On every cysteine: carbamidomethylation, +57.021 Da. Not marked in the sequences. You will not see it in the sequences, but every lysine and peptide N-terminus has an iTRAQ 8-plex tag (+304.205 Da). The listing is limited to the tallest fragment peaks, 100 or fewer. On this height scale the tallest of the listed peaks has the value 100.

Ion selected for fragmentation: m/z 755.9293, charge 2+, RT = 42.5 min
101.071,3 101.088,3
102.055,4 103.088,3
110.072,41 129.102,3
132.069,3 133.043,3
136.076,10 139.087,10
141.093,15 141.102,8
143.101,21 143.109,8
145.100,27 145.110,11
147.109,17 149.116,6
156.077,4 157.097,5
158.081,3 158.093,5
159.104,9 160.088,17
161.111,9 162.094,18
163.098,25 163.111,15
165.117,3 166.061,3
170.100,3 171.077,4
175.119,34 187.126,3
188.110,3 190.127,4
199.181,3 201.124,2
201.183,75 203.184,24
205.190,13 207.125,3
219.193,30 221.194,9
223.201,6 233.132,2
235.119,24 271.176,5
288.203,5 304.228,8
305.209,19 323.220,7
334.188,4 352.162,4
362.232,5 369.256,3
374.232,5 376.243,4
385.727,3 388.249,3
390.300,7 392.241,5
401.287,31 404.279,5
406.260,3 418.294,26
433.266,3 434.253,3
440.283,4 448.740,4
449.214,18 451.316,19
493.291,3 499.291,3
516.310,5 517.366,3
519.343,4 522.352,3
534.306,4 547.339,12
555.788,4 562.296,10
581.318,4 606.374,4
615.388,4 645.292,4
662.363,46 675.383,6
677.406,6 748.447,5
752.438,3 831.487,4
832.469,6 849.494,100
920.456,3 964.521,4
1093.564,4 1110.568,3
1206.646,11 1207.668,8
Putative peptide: LEDPHVDIIR
Probability: 99%
Alternatives: -
Theoretical neutral mass: 1509.8458 Da; Precursor error: -1.2 ppm; Bond coverage: 9 of 9; Protein's organism: Homo sapiens; Precursor neutral mass: 1509.844 Da
Marked peaks: y_1 175.119, y_2 288.203, y_3 401.287, y_4 516.310, y_5 615.388, y_6 752.438, y_7 849.494, y_8 964.521, y_9 1093.564, b_1 418.294, b_2 547.339, b_3 662.363, b_5++ 448.740, b_7 1110.568, b_7++ 555.788, y_1-NH3 158.093, y_2-NH3 271.176, y_4-NH3 499.291, y_7-H2O 831.487, y_7-NH3 832.469, a_1 390.300, a_2 519.343, int PHV 334.188, int HVD 352.162, int DPHV 449.214, int PHVDI 562.296, int PHVDII 675.383, E immonium 102.055, H immonium 110.072

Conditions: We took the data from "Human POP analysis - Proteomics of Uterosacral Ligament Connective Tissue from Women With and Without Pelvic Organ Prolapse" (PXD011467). organism=Homo sapiens. Recorded for this sample: material: uterosacral ligament connective tissue. Peptides were generated by digestion with trypsin. For these measurements the instrument was Q Exactive.